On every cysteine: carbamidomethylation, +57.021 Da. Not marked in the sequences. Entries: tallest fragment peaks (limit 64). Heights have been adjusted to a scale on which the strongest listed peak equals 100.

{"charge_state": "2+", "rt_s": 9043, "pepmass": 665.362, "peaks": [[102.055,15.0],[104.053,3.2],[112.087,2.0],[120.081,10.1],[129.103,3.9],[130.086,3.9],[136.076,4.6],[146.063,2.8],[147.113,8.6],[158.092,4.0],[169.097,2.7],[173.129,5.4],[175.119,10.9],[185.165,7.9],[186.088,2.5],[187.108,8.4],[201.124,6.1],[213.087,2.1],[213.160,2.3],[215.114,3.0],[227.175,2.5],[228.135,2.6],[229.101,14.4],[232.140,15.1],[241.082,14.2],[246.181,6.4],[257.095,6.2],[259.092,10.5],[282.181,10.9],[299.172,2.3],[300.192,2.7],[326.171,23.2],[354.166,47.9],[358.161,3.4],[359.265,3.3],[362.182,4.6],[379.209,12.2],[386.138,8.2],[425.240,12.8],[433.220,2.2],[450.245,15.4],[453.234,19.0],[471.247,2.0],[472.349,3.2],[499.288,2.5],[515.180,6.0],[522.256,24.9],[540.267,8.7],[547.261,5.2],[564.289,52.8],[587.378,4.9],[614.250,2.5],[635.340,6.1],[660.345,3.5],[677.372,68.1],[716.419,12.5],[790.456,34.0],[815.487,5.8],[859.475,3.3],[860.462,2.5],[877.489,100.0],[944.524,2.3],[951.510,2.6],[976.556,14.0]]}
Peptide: (-17.03)-QEIVSLLNAFGR
Chance of being right: 99%
Modifications: cyclisation to pyroglutamate on the N-terminus
Formula: C60H96N16O18
Monoisotopic mass: 1328.7089 Da
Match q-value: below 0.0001
Source protein: ERO1-like protein alpha (ero1a, A0A8C4HE41)
Taxon: Dicentrarchus labrax
Stretches of unproven order: Q1-E2
Annotation: 102.055 [E immonium], 112.087 [R-NH3 immonium], 120.081 [F immonium], 158.092 [y1-NH3], 169.097 [internal-VS-H2O], 173.129 [internal-SL-CO], 175.119 [y1], 185.165 [internal-IV-CO], 186.088 [internal-NA], 187.108 [internal-VS], 201.124 [internal-SL], 213.087 [a2], 213.160 [internal-IV], 215.114 [y2-NH3], 227.175 [internal-LL], 228.135 [internal-LN], 232.140 [y2], 241.082 [b2], 282.181 [internal-IVS-H2O], 299.172 [internal-LNA], 300.192 [internal-IVS], 326.171 [a3], 354.166 [b3], 362.182 [y3-NH3], 379.209 [y3], 425.240 [a4], 433.220 [y4-NH3], 450.245 [y4], 453.234 [b4], 522.256 [b5-H2O], 540.267 [b5], 547.261 [y5-NH3], 564.289 [y5], 635.340 [b6-H2O], 660.345 [y6-NH3], 677.372 [y6], 790.456 [y7], 859.475 [y8-H2O], 860.462 [y8-NH3], 877.489 [y8], 951.510 [b9], 976.556 [y9]

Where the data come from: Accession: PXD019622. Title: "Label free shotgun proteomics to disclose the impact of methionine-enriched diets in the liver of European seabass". Organism: Dicentrarchus labrax. Recorded for this sample: material: liver; time: 85 days of feeding. The proteins had been digested by trypsin. Tandem mass spectra were obtained on Q Exactive.